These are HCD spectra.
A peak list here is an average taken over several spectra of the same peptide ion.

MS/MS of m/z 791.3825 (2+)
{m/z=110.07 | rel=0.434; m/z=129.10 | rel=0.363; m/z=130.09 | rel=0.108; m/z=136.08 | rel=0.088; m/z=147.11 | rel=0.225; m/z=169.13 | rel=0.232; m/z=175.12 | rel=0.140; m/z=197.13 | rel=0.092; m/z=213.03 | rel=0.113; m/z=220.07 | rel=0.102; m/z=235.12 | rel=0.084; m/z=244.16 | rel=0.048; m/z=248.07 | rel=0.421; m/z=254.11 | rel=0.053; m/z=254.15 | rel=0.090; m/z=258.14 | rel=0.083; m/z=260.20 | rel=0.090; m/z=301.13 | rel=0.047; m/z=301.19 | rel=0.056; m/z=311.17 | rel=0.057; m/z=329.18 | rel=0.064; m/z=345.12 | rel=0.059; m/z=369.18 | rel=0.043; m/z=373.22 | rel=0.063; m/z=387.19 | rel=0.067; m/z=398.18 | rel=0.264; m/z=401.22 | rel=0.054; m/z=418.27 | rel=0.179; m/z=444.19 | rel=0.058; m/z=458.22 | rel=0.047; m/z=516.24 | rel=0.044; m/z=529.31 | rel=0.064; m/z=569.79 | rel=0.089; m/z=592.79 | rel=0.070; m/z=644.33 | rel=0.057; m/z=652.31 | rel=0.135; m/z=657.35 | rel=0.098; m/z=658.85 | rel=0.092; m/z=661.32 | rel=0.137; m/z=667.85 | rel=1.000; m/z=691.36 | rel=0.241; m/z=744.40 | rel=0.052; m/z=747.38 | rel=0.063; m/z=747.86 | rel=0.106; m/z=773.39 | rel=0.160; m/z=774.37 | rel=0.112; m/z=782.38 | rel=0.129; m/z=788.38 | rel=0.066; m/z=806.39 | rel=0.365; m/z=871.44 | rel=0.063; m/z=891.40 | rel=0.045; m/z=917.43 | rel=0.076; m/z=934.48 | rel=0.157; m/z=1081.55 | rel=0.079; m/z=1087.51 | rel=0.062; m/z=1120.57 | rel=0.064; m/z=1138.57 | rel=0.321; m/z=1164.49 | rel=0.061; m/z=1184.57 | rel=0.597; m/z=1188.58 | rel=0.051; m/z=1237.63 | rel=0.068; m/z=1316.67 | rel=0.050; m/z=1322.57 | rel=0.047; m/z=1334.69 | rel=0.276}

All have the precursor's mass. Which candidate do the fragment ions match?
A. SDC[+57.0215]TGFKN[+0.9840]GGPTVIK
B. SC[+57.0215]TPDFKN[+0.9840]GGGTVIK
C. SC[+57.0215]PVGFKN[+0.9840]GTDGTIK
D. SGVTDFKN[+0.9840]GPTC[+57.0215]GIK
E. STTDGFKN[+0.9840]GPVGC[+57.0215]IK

Chosen: C (SC[+57.0215]PVGFKN[+0.9840]GTDGTIK). How many b and y ions match? 4 for A, 7 for B, 19 for C, 5 for D and 6 for E.

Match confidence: 0.99
Assignments: 129.10 y1-H2O, 130.09 y1-NH3, 147.11 y1, 169.13 internal PV-CO, 197.13 internal PV, 220.07 a2, 248.07 b2, 254.15 internal PVG, 260.20 y2, 345.12 b3, 387.19 internal DGTI, 401.22 internal PVGF, 418.27 y4, 444.19 b4, 516.24 b10-H2O²⁺, 529.31 internal PVGFK, 569.79 y11²⁺, 644.33 internal PVGFKN[+0.9840], 658.85 y13-H2O²⁺, 667.85 y13²⁺, 691.36 y7, 747.86 y14²⁺, 782.38 parent-H2O²⁺, 788.38 y8-H2O, 806.39 y8, 891.40 b8, 934.48 y9, 1081.55 y10, 1120.57 y11-H2O, 1138.57 y11, 1164.49 b11, 1237.63 y12, 1316.67 y13-H2O, 1322.57 b13, 1334.69 y13